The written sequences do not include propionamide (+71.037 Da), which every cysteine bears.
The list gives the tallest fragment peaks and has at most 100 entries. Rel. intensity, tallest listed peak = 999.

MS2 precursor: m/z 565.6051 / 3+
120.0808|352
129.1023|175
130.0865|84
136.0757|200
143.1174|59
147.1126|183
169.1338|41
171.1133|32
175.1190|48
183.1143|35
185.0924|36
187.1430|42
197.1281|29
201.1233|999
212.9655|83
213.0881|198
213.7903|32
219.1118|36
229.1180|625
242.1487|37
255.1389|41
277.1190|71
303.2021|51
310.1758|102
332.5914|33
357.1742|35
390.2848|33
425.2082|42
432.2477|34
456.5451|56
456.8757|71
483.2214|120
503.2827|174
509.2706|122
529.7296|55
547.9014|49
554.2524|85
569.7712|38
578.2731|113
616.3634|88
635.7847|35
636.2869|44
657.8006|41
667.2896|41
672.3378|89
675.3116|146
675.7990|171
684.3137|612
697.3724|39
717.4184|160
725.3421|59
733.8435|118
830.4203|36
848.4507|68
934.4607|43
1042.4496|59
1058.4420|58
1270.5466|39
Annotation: -
Candidate: no confident match
Measured neutral mass: 1693.793 Da

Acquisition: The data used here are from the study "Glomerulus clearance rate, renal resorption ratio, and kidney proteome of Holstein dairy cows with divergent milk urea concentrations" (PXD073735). The sample derives from Bos taurus. Conditions of this sample: strain: German Holstein; material: kidney cortex and medulla; medium: total mixed ration, 15% crude protein. Proteins were digested with trypsin. Acquired on Q Exactive HF.